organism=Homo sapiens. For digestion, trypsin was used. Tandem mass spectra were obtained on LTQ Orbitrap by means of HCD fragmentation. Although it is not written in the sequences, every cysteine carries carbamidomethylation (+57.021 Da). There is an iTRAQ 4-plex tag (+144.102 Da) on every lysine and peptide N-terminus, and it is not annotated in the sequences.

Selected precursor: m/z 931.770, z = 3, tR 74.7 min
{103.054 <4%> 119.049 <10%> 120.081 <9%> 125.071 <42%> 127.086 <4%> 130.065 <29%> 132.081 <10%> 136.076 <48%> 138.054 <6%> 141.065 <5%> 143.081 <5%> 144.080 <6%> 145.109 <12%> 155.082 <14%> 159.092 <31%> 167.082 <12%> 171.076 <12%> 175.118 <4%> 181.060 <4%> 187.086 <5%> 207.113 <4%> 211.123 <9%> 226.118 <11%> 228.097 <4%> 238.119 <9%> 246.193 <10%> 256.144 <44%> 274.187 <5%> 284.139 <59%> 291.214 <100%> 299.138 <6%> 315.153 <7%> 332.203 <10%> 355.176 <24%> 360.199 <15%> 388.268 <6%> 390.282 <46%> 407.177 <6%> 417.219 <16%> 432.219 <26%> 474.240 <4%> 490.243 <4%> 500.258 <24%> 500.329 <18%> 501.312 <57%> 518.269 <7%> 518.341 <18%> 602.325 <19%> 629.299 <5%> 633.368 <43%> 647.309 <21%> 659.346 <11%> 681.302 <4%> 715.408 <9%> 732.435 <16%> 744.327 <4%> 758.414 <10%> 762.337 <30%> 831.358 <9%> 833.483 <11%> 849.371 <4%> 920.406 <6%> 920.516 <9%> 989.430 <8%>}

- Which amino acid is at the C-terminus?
  Lysine (K)

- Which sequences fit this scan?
  SGAGTEDSACIPWAYYSTVDQVK - fairly confident, 90%

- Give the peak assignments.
  immonium Y = 136.08 | cleaved tag = 145.11 | immonium W = 159.09 | int(PW-CO) = 256.14 | y(1)-NH3 = 274.19 | int(PW) = 284.14 | y(1) = 291.21 | a(3) = 332.20 | int(PWA) = 355.18 | b(3) = 360.20 | y(2) = 390.28 | b(4) = 417.22 | b(5)-H2O = 500.26 | y(3)-H2O = 500.33 | y(3)-NH3 = 501.31 | b(5) = 518.27 | y(3) = 518.34 | b(6)-H2O = 629.30 | y(4) = 633.37 | b(6) = 647.31 | y(10)++ = 659.35 | int(PWAYY) = 681.30 | y(5)-NH3 = 715.41 | y(5) = 732.44 | b(7)-H2O = 744.33 | b(7) = 762.34 | b(8)-H2O = 831.36 | y(6) = 833.48 | b(8) = 849.37 | b(9) = 920.41 | y(7) = 920.52

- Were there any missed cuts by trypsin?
  None present.